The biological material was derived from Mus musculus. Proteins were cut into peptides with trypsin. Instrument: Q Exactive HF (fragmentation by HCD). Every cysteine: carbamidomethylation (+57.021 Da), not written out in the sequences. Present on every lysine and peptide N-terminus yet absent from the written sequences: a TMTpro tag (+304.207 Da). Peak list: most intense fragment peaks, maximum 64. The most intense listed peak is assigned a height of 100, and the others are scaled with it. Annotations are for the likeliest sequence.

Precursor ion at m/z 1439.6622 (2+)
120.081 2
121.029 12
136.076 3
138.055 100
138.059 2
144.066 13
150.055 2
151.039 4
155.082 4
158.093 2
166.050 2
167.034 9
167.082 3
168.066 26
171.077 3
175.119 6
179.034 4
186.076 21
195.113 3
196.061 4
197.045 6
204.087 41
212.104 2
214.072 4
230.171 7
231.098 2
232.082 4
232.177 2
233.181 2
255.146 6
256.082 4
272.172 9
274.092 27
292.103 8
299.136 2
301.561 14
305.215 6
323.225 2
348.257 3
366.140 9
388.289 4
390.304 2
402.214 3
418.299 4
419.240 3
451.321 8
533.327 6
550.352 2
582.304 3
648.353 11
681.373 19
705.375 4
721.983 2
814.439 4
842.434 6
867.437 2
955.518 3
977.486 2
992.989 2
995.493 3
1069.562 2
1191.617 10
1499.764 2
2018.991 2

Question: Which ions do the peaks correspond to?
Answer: 175.12 y1, 272.17 y2, 419.24 y3, 582.30 y4, 681.37 y5, 867.44 y7, 995.49 y8, 1191.62 y10, 418.30 b1, 533.33 b2, 648.35 b3, 705.38 b4, 842.43 b5, 955.52 b6, 1069.56 b7, 158.09 y1-NH3, 255.15 y2-NH3, 402.21 y3-NH3, 977.49 y8-H2O, 390.30 a1, 814.44 a5, 120.08 Imm-F, 136.08 Imm-Y, 305.22 tag ion

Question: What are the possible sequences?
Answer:
* LDDGHLNNS[Phospho]LGS[Phospho]PVQADVYFPR | 0.99

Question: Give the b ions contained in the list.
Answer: b1, b2, b3, b4, b5, b6 and b7.

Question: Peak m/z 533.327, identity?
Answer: m/z 533.327: b2, the first 2 residues (LD), charge 1+.

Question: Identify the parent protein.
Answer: Galectin-related protein (Lgalsl, Q8VED9), residues 14 to 35; it is shared, with other genes numbering 2.